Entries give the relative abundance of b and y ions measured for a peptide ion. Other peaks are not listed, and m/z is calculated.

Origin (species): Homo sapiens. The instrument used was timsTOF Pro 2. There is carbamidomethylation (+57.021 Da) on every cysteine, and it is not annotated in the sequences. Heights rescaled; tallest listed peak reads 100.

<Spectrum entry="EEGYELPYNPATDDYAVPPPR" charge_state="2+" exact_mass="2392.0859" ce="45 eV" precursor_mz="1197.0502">
<mzs>272.172 466.277 479.177 565.346 608.220 636.383 721.304 799.446 981.420 1029.500 1095.463 1201.585 1298.638</mzs>
<intensities>19 100 28 34 48 17 50 19 17 49 9 35 19</intensities>
<assignment>"y(2)" "y(4)" "b(4)" "y(5)" "b(5)" "y(6)" "b(6)" "y(7)" "b(8)" "y(9)" "b(9)" "y(11)" "y(12)"</assignment>
</Spectrum>

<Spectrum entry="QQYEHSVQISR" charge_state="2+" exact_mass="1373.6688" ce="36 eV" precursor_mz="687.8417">
<mzs>257.124 262.151 375.235 420.188 503.294 549.230 602.362 686.289 689.394 773.321 826.453 955.496 1118.559</mzs>
<intensities>45 45 100 84 68 31 32 58 94 11 60 32 12</intensities>
<assignment>"b(2)" "y(2)" "y(3)" "b(3)" "y(4)" "b(4)" "y(5)" "b(5)" "y(6)" "b(6)" "y(7)" "y(8)" "y(9)"</assignment>
</Spectrum>

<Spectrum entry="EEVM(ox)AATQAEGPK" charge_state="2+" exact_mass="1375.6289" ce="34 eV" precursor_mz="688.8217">
<mzs>259.092 301.187 358.161 501.267 505.196 629.325 647.271 730.373 748.318 801.410 872.447 947.414 1019.483</mzs>
<intensities>34 70 55 100 18 15 18 34 43 57 40 60 16</intensities>
<assignment>"b(2)" "y(3)" "b(3)" "y(5)" "b(4)" "y(6)" "b(6)" "y(7)" "b(7)" "y(8)" "y(9)" "b(9)" "y(10)"</assignment>
</Spectrum>